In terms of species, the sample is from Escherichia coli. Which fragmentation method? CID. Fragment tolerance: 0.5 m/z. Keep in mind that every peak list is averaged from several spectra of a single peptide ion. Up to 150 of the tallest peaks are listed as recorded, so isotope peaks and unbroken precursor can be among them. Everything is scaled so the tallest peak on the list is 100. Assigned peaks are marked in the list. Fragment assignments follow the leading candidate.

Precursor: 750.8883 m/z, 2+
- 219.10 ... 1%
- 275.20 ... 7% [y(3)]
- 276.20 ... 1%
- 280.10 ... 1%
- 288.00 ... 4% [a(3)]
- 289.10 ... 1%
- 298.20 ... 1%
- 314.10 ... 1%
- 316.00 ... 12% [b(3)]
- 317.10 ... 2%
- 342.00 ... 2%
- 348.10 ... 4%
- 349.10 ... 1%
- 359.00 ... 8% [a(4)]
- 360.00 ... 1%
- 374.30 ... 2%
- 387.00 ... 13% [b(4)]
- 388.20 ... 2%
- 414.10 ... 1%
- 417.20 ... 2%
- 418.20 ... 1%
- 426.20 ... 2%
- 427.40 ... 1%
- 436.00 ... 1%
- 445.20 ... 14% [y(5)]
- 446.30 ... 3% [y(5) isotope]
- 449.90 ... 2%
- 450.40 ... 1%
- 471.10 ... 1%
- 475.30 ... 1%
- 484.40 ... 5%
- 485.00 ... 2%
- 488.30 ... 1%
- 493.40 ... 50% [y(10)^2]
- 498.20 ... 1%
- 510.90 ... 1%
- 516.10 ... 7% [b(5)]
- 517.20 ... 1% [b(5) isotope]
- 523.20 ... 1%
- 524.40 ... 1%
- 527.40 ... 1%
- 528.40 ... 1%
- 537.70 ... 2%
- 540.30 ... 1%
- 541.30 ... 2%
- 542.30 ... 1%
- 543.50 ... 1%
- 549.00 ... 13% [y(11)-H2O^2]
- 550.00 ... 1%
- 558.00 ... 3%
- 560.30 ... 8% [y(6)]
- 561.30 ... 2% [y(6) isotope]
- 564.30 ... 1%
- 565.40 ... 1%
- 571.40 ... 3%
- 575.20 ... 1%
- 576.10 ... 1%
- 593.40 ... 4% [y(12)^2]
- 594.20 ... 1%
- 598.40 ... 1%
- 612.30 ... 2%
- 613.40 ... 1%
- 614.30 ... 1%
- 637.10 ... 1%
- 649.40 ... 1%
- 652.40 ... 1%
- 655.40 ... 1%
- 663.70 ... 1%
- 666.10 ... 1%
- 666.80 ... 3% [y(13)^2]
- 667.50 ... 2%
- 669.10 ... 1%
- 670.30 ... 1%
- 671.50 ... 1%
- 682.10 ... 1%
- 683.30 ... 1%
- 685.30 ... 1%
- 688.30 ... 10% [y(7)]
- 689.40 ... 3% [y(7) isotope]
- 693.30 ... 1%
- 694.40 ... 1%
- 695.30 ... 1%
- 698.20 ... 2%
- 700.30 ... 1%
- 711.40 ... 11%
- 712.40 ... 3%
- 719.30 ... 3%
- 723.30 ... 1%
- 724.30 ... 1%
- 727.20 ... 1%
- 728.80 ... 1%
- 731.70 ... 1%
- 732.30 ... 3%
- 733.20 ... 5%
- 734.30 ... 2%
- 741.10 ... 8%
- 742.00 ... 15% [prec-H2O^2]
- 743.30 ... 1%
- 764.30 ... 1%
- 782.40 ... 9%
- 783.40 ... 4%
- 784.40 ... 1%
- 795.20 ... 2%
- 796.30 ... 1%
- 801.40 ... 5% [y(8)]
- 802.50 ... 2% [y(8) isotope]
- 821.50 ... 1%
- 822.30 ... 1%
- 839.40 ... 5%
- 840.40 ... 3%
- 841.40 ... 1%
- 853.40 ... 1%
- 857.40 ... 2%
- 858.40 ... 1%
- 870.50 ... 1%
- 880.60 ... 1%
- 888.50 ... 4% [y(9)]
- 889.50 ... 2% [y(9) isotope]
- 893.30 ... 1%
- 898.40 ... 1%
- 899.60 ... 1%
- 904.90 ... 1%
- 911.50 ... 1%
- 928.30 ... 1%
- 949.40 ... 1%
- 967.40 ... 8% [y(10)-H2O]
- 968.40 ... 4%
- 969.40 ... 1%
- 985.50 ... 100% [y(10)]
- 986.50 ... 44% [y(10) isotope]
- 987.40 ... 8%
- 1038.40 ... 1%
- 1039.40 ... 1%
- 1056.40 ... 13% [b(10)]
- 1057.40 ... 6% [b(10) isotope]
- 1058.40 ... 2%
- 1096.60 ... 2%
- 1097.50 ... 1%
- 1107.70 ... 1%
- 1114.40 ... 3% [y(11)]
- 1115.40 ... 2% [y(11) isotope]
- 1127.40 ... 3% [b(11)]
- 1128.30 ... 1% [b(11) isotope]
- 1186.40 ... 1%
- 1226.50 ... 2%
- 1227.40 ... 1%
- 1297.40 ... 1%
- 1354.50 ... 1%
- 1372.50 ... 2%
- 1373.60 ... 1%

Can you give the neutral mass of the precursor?
Result 1499.762 Da; calc: (m/z − 1.00728) × 2.

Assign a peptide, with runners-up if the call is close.
Q[Gln->pyro-Glu]GFAEPSLKDAVAGK
Confidence: 99%

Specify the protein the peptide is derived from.
Glutamine--tRNA ligase (glnS, P00962), residues 501 to 515.

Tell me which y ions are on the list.
y3, y5, y6, y7, y8, y9, y10, y11, y12 and y13.

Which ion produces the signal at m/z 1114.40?
m/z 1114.40 corresponds to y(11), i.e. the last 11 residues (EPSLKDAVAGK), charge 1+.